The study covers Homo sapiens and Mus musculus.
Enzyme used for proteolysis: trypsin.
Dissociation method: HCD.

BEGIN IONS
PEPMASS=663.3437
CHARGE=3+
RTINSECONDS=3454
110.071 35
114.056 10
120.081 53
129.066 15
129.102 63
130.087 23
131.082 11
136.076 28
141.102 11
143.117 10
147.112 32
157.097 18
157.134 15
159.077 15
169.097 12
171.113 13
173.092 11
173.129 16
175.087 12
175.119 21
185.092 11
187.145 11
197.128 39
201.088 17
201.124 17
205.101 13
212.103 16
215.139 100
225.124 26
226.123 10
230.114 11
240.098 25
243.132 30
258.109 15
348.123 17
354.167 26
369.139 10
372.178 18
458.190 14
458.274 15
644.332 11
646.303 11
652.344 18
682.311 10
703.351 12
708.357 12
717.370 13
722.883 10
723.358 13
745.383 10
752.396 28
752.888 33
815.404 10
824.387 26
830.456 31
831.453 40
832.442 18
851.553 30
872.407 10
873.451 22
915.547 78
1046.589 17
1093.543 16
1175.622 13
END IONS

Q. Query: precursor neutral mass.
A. Taking the proton mass 1.00728 off the m/z and then multiplying by 3 gives 1987.009 Da.

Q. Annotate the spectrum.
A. 147.112 (y1), 915.547 (y8), 458.274 (y8++), 1046.589 (y9), 1175.622 (y10), 652.344 (y11++), 752.396 (y13++), 873.451 (y15++), 243.132 (b2), 372.178 (b3), 129.102 (y1-H2O), 130.087 (y1-NH3), 708.357 (y12-NH3++), 225.124 (b2-H2O), 354.167 (b3-H2O), 215.139 (a2), 458.190 (internal-AEQE)

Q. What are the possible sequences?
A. EIEIAEQEMPALM[+15.9949]ALRK [0.99]

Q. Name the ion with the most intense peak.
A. At m/z 215.139 the ion is a2, which denotes the first 2 residues (EI), charge 1+, minus CO.

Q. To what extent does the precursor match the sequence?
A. The computed m/z is 663.3446; the error is therefore -1.3 ppm.